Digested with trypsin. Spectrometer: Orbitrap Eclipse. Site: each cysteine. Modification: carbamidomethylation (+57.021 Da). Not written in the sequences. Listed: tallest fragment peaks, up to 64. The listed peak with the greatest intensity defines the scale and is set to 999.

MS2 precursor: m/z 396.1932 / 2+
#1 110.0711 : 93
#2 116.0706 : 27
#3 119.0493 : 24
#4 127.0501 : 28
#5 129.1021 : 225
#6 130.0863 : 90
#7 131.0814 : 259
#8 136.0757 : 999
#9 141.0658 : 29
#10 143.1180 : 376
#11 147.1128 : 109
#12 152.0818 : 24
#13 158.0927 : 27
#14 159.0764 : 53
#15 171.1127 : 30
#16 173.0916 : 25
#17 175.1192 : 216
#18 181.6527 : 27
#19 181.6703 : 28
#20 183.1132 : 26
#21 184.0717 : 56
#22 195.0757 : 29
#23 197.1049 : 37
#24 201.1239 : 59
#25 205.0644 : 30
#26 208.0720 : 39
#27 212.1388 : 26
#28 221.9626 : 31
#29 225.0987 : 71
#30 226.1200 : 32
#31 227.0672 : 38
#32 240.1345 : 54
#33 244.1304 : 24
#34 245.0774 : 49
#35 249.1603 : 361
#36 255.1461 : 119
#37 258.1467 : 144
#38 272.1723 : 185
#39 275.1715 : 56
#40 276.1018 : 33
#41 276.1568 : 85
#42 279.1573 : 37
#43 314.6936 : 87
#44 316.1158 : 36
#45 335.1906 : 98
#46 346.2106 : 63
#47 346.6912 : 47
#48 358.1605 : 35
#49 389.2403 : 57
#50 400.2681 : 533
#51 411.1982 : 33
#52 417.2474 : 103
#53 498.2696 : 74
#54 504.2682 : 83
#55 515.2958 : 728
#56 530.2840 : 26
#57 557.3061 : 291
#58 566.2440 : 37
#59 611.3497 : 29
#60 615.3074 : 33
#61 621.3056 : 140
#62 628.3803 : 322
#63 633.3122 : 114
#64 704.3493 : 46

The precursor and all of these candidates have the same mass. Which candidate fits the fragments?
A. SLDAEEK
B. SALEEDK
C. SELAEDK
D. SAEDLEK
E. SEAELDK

SAEDLEK (D). Count of matched b and y ions: 4 for A, 4 for B, 2 for C, 7 for D and 3 for E.

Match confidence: 99%
What each peak is: 129.1021 is y1-H2O | 130.0863 is y1-NH3 | 131.0814 is a2 | 141.0658 is b2-H2O | 147.1128 is y1 | 159.0764 is b2 | 258.1467 is y2-H2O | 276.1568 is y2 | 389.2403 is y3 | 504.2682 is y4 | 615.3074 is y5-H2O | 633.3122 is y5 | 704.3493 is y6